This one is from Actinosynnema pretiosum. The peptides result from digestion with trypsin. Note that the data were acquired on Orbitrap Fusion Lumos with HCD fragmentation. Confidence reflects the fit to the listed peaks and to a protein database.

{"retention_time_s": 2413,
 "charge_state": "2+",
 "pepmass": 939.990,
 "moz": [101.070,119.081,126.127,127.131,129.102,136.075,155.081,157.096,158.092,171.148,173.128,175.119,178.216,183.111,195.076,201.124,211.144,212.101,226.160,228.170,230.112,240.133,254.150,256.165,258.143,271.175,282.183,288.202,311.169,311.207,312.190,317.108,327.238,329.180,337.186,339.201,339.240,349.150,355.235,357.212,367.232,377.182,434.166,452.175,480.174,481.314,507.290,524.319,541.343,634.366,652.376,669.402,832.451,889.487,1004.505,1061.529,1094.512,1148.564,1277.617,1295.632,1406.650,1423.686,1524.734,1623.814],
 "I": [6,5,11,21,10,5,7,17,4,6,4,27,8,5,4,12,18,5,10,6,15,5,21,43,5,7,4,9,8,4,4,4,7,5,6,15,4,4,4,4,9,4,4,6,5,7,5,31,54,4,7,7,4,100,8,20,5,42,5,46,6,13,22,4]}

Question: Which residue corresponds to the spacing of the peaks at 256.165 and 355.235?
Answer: For a gap of 99.070, the match is valine (V), with residue mass 99.068.

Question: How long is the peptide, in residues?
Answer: 18 amino acid residues.

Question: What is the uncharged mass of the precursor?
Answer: It is 1877.965 Da, since (m/z − 1.00728) × 2 gives that value.

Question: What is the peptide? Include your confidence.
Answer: VGVVTQFSGDGYQPGVLR (near certain, 99%)

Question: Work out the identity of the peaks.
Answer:
m/z 101.070: Q immonium
m/z 129.102: a2+
m/z 136.075: Y immonium
m/z 155.081: internal PG
m/z 157.096: b2+
m/z 158.092: y1-NH3+
m/z 173.128: internal VT-CO
m/z 175.119: y1+
m/z 183.111: internal VT-H2O
m/z 201.124: internal VT
m/z 212.101: internal TQ-H2O
m/z 228.170: a3+
m/z 230.112: internal TQ
m/z 254.150: internal PGV
m/z 256.165: b3+
m/z 271.175: y2-NH3+
m/z 288.202: y2+
m/z 311.169: internal VTQ-H2O
m/z 317.108: internal SGDG
m/z 327.238: a4+
m/z 329.180: internal VTQ
m/z 349.150: internal GYQ
m/z 355.235: b4+
m/z 357.212: internal GVVT
m/z 367.232: internal PGVL
m/z 377.182: internal TQF
m/z 524.319: y5-NH3+
m/z 541.343: y5+
m/z 652.376: y6-NH3+
m/z 669.402: y6+
m/z 889.487: y8+
m/z 1004.505: y9+
m/z 1061.529: y10+
m/z 1148.564: y11+
m/z 1277.617: y12-H2O+
m/z 1295.632: y12+
m/z 1406.650: y13-NH3+
m/z 1423.686: y13+
m/z 1524.734: y14+
m/z 1623.814: y15+

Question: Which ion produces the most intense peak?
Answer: At m/z 889.487 the ion is y8+, which denotes the last 8 residues (GYQPGVLR), charge 1+.

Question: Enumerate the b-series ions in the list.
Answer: b2, b3 and b4.